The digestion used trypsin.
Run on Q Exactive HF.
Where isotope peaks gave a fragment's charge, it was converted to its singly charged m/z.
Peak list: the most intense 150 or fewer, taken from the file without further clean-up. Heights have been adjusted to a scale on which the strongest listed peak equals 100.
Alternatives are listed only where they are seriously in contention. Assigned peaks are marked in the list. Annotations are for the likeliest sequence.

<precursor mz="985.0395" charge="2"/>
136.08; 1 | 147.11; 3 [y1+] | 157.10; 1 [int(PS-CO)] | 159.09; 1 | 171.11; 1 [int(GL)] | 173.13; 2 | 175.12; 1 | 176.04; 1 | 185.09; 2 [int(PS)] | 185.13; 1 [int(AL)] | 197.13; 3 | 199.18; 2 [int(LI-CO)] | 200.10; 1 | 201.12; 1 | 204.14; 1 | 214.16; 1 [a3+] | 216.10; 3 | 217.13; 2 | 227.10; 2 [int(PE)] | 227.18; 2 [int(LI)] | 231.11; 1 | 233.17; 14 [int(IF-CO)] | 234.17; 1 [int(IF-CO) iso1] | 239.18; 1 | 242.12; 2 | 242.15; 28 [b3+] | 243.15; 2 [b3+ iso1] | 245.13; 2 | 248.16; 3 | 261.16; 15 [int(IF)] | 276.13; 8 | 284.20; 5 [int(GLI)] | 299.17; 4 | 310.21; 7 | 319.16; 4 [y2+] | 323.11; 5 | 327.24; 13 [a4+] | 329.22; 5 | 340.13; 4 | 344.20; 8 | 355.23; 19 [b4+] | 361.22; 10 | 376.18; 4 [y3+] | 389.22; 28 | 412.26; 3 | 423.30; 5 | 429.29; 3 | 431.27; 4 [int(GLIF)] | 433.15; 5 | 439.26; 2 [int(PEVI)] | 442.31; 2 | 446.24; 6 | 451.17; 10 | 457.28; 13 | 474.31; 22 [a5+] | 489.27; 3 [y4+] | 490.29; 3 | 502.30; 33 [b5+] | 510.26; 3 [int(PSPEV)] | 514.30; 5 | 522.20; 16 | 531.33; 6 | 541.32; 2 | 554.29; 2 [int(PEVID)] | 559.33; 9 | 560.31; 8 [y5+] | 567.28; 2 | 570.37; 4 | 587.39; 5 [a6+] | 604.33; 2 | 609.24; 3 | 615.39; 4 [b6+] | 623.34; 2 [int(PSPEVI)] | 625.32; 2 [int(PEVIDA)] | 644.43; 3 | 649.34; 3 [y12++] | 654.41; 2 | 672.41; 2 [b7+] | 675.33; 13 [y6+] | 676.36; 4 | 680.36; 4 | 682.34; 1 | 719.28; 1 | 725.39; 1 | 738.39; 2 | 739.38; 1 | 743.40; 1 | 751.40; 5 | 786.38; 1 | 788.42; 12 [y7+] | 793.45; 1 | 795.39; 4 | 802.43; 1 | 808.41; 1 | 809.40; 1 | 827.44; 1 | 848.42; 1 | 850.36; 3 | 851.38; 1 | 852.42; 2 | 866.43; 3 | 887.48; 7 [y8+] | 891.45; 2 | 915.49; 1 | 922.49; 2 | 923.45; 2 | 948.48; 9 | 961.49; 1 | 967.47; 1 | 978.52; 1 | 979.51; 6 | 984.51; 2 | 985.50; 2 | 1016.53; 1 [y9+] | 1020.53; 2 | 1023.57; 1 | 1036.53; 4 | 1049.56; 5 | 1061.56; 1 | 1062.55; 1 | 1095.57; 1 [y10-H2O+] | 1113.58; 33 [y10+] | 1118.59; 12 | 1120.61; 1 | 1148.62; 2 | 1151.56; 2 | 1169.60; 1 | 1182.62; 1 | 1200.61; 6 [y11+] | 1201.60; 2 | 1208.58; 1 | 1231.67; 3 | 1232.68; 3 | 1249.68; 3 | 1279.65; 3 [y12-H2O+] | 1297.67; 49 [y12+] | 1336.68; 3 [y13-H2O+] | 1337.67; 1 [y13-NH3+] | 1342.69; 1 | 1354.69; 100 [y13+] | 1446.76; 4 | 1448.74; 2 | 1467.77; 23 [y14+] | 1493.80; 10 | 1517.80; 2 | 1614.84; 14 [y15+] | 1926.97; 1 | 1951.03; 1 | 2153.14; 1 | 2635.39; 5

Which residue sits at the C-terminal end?
Lysine, K.

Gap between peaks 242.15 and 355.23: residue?
The peaks are 113.08 apart, matching leucine or isoleucine (L/I) with residue mass 113.08.

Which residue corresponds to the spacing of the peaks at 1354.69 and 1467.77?
The peaks are 113.08 apart, matching leucine or isoleucine (L/I) with residue mass 113.08.

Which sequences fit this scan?
AGLIFIGPSPEVIDALGD[Carbamidomethyl]K
Confidence: high, 90%